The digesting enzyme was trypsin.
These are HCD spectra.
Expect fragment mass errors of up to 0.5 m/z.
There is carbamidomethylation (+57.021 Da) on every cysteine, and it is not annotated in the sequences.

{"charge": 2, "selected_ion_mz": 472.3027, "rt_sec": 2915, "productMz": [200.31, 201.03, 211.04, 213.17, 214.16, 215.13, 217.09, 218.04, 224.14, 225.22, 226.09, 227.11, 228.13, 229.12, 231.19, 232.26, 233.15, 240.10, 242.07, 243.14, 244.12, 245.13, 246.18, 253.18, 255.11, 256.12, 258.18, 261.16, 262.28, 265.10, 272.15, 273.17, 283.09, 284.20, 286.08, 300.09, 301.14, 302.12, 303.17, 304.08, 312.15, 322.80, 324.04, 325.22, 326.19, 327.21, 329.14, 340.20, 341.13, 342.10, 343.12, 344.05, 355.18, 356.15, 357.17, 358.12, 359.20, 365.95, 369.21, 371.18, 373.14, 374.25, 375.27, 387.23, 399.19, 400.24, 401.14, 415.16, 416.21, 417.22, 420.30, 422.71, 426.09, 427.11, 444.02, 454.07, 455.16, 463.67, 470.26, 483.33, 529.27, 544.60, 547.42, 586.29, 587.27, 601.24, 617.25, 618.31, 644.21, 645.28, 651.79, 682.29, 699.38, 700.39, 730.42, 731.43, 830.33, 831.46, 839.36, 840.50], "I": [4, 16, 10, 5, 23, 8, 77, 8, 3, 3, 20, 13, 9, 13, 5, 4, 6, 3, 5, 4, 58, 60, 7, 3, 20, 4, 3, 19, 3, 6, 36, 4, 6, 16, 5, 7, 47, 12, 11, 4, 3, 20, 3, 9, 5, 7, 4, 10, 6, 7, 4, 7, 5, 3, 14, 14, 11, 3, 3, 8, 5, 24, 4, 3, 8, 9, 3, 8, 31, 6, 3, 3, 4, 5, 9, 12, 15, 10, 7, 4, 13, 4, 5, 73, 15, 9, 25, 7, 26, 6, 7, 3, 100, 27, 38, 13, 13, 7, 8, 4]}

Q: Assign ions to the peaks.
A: 214.16 -> b2, 226.09 -> y2-H2O, 244.12 -> y2, 327.21 -> b3, 340.20 -> y3-NH3, 357.17 -> y3, 470.26 -> y4, 617.25 -> y5, 618.31 -> y5 M+1, 730.42 -> y6, 731.43 -> y6 M+1

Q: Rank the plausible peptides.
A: NVIFILPK
How sure: near certain, 99%

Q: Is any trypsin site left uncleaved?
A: The peptide contains none.

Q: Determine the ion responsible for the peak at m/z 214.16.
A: m/z 214.16 = b2; the first 2 residues (NV), charge 1+.

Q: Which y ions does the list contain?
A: y2, y3, y4, y5 and y6.

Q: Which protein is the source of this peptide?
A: Type II restriction enzyme BsuMI component YdjA (ydjA, O34303), residues 57 to 64.